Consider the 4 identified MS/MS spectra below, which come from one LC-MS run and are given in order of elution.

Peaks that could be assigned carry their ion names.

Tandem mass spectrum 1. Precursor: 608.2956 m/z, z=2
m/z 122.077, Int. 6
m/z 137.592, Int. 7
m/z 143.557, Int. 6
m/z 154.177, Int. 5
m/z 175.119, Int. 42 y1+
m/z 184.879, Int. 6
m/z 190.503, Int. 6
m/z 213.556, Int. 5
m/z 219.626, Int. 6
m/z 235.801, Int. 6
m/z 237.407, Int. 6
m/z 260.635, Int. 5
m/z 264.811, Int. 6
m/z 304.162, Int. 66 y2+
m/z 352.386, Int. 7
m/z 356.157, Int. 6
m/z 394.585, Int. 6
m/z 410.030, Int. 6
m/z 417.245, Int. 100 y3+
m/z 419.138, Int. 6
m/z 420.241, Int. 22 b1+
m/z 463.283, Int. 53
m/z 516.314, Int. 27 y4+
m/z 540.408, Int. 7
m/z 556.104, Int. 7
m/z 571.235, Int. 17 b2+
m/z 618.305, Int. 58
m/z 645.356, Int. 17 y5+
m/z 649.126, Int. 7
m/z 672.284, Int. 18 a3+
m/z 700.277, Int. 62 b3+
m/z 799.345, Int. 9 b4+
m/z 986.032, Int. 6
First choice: [TMTpro]-DC[Trioxidation]EVIER
ID confidence: 90%
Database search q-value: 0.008; Observed mass: 1214.577 Da; Residues whose order the peaks leave open: none

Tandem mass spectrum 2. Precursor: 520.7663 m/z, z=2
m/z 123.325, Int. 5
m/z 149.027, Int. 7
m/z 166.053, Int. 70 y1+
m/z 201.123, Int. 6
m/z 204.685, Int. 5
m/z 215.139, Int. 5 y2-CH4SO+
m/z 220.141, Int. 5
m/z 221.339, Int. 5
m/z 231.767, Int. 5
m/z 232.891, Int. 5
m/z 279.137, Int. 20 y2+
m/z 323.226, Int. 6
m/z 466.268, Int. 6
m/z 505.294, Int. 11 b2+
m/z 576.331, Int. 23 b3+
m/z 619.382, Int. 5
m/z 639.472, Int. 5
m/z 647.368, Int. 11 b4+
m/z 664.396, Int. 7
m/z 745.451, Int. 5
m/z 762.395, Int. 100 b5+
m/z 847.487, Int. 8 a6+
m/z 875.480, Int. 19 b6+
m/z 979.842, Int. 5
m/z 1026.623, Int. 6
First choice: [TMTpro]-AEAADLM[Oxidation]
ID confidence: 99%
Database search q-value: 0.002; Observed mass: 1039.518 Da; Residues whose order the peaks leave open: A1-E2

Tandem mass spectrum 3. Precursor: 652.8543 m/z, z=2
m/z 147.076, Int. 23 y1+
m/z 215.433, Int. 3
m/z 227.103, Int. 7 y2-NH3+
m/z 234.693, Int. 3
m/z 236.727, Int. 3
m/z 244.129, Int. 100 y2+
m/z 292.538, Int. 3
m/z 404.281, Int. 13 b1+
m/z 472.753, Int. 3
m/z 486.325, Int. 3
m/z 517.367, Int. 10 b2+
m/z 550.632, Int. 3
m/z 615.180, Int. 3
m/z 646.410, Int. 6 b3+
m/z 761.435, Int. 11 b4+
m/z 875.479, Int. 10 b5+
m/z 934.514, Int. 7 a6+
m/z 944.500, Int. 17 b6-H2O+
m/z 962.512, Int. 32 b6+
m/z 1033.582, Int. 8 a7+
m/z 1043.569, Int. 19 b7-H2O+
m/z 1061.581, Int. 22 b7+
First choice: [TMTpro]-VLEDNSVPQ
ID confidence: 99%
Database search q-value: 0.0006; Observed mass: 1303.694 Da; Residues whose order the peaks leave open: none

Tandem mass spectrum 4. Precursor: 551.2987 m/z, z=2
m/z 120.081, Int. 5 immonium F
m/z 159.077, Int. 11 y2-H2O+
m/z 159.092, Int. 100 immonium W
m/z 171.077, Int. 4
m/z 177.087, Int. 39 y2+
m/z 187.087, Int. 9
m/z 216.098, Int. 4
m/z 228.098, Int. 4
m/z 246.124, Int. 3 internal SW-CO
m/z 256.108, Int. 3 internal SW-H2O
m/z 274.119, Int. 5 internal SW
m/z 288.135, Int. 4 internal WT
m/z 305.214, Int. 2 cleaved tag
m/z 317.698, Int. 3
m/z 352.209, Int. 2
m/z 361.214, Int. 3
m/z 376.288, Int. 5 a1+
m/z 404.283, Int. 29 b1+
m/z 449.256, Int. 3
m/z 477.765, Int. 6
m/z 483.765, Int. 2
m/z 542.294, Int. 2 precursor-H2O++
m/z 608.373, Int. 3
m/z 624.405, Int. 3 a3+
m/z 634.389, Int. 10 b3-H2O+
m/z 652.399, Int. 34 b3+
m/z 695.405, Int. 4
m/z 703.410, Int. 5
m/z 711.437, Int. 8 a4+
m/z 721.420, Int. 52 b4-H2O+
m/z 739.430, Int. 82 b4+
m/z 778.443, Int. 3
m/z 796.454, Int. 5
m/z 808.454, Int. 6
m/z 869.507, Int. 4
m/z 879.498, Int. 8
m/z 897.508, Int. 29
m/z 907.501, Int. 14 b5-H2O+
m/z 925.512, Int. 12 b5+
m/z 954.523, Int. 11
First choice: [TMTpro]-VFTSWTG
ID confidence: 90%
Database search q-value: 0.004; Observed mass: 1100.583 Da; Residues whose order the peaks leave open: F2-T3, T6-G7

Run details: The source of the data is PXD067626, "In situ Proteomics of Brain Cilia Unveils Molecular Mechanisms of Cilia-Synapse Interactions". This one is from Mus musculus. Sample details: extract: streptavidin-enriched biotinylated proteins; fraction: fraction 12. The protease used was trypsin. Fragmentation used: HCD.